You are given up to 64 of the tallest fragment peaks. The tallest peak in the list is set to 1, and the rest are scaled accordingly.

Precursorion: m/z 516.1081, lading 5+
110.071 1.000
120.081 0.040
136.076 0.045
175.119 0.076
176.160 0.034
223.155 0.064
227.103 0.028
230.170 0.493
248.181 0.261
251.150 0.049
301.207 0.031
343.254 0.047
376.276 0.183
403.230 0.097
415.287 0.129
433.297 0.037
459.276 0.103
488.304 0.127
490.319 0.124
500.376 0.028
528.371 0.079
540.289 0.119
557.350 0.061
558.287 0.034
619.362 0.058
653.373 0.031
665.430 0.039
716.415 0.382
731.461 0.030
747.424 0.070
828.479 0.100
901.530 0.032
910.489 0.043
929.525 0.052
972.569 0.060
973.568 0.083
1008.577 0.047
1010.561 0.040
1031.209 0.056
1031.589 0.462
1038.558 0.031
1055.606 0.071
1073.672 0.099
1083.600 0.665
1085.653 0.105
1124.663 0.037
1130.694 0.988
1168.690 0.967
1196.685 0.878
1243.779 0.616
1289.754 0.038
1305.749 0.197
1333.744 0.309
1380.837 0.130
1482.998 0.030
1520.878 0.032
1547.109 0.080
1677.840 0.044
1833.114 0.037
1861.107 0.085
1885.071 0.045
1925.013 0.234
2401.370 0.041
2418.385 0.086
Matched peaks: 376.28 -> y1, 490.32 -> y2, 619.36 -> y3, 716.42 -> y4, 1073.67 -> y5, 1130.69 -> y6, 1243.78 -> y7, 1380.84 -> y8, 343.25 -> b1, 557.35 -> b3, 828.48 -> b5, 929.53 -> b6, 1083.60 -> b8, 1196.69 -> b9, 1333.74 -> b10, 1861.11 -> b13, 1008.58 -> b7-18, 901.53 -> a6, 1055.61 -> a8, 1168.69 -> a9, 1305.75 -> a10, 1833.11 -> a13, 223.16 -> int. LH-28, 227.10 -> int. PE, 251.15 -> int. LH, 415.29 -> int. GK[TMT6plex], 528.37 -> int. IGK[TMT6plex], 665.43 -> int. HIGK[TMT6plex], 110.07 -> immonium H, 230.17 -> whole tag
Matches:
  [TMT6plex]-LVDRDTPGLHIGK[TMT6plex]PENK[TMT6plex] - secure, 99%
Mods: a TMT 6/10/11-plex tag on the N-terminus, a TMT 6/10/11-plex tag on K13 and a TMT 6/10/11-plex tag on K17 | Theoretical neutral mass: 2575.5055 Da | Matched intensity: 75% | Bonds covered: 13 of 16 | Neutral mass: 2575.504 Da | Specificity: one end was not made by the enzyme

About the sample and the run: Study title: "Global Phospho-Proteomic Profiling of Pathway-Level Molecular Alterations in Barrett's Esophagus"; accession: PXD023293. Sample source (organism): Homo sapiens. Sample conditions: material: esophageal biopsy; multiplexed: Barrett's esophagus, paired adjacent normal and non-Barrett's control biopsies. Digestion protease: trypsin. Spectra were acquired on Q Exactive HF-X. Multiply charged fragments may be listed at their singly charged m/z, since the data were charge-deconvoluted.